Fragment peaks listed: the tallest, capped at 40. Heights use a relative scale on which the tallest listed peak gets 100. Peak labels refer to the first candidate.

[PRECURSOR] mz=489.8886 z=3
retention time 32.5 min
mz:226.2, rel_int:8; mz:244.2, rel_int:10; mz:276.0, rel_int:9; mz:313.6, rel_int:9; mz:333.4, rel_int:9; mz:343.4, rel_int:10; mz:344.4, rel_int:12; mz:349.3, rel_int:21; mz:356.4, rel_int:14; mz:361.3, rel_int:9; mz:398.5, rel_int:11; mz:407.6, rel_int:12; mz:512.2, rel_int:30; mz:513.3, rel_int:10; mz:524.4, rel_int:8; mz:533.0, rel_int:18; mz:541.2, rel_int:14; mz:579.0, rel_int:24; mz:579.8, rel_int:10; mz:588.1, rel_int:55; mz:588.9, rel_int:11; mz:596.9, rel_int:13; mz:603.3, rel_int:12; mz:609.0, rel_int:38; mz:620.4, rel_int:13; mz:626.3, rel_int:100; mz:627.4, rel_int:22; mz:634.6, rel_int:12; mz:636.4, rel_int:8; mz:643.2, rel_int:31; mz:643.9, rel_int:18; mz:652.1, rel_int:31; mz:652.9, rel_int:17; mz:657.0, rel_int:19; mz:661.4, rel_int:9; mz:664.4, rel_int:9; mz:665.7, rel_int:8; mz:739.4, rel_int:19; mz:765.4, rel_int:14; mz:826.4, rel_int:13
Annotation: 349.3 y3 +SDK, 512.2 y4 +Y, 626.3 y5 +N, 313.6 y5²⁺, 739.4 y6 +I, 826.4 y7 +S, 533.0 y9²⁺ +HT, 596.9 y10²⁺ +Q, 398.5 y10³⁺, 541.2 b4, 356.4 b6-H2O²⁺, 513.3 y4 M+1, 627.4 y5 M+1
Candidate peptides:
1. M[Oxidation]QQHTSINYSDK (almost certain)
Formula: C60H94N18O23S
Monoisotopic mass: 1466.6460 Da
Cleavages seen: 8 of 11
Neutral mass: 1466.644 Da

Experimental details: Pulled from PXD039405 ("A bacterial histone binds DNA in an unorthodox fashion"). Sample details: organism: Bdellovibrio bacteriovorus; material: cells; extract: sucrose gradient top fraction (soluble cytosolic proteins); method: LTQ Orbitrap Velos, CID, 120 min stepped gradient. Digestion of the proteins employed trypsin. Fragmentation = CID. MS2 resolution: low (0.5 m/z tolerance).